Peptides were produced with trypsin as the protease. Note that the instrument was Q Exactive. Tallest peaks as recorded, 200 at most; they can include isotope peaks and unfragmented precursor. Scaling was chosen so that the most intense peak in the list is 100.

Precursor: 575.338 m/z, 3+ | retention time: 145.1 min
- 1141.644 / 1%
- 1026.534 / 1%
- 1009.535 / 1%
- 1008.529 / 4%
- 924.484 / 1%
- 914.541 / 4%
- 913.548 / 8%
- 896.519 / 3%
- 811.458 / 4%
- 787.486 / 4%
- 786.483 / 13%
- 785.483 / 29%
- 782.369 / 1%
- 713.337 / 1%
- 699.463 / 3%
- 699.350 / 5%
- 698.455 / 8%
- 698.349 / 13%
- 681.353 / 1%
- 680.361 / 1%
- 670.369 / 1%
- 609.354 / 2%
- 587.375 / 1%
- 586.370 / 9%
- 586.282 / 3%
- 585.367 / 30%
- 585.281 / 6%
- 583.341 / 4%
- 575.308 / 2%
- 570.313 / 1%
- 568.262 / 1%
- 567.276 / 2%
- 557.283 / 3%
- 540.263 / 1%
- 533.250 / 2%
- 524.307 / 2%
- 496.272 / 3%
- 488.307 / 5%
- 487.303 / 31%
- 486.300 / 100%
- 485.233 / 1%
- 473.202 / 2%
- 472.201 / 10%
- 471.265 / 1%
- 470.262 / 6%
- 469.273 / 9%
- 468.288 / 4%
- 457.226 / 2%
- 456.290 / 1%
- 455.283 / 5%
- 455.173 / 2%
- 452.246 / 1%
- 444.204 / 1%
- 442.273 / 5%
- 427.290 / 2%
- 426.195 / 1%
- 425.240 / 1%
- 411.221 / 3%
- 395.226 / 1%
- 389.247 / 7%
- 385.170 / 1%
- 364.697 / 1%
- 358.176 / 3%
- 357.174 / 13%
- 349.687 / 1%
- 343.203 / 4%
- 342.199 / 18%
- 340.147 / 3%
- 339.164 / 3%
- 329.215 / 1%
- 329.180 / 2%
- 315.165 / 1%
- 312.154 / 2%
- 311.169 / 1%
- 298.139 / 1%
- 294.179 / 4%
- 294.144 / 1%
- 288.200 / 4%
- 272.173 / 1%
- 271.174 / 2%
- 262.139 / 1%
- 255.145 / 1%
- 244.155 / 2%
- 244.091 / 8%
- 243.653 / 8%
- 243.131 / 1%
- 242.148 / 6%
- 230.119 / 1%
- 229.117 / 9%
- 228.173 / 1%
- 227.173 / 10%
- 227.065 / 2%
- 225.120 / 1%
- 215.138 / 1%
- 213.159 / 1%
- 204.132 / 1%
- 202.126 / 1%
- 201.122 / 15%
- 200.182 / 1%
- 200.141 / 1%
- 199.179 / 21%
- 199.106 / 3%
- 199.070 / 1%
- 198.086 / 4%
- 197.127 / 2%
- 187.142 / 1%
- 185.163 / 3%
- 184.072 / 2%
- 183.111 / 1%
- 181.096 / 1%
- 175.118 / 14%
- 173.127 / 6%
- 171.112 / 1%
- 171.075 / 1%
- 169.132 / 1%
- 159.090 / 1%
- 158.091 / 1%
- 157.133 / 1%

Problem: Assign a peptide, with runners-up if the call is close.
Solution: ILDLQDLQSLVPTLR
Conf.: almost certain, 99%
Also possible: -

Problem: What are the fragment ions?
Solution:
175.118,y1
288.200,y2
389.247,y3
486.300,y4
243.653,y4^2+
585.367,y5
698.455,y6
785.483,y7
1141.644,y10
227.173,b2
342.199,b3
455.283,b4
583.341,b5
811.458,b7
1026.534,b9
158.091,y1-17
271.174,y2-17
468.288,y4-18
469.273,y4-17
896.519,y8-17
680.361,b6-18
1008.529,b9-18
199.179,a2
427.290,a4
169.132,internal VP-28
171.112,internal PT-28
173.127,internal SL-28
181.096,internal PT-18
183.111,internal SL-18
185.163,internal LV-28
187.142,internal TL-28
197.127,internal VP
199.106,internal PT
201.122,internal SL
213.159,internal LV
215.138,internal TL
229.117,internal LD
242.148,internal LQ
244.091,internal QD
311.169,internal LQS-18
329.180,internal LQS
357.174,internal DLQ
444.204,internal DLQS
472.201,internal DLQD
485.233,internal QDLQ
200.182,a2 iso1
202.126,internal SL iso1
230.119,internal LD iso1
244.155,y4^2+ iso1
343.203,b3 iso1
358.176,internal DLQ iso1
456.290,b4 iso1
473.202,internal DLQD iso1
487.303,y4 iso1
488.307,y4 iso2
586.370,y5 iso1
587.375,y5 iso2
699.463,y6 iso1
786.483,y7 iso1
787.486,y7 iso2
1009.535,b9-18 iso1

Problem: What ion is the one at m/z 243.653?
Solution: m/z 243.653: y4^2+, the last 4 residues (PTLR), charge 2+.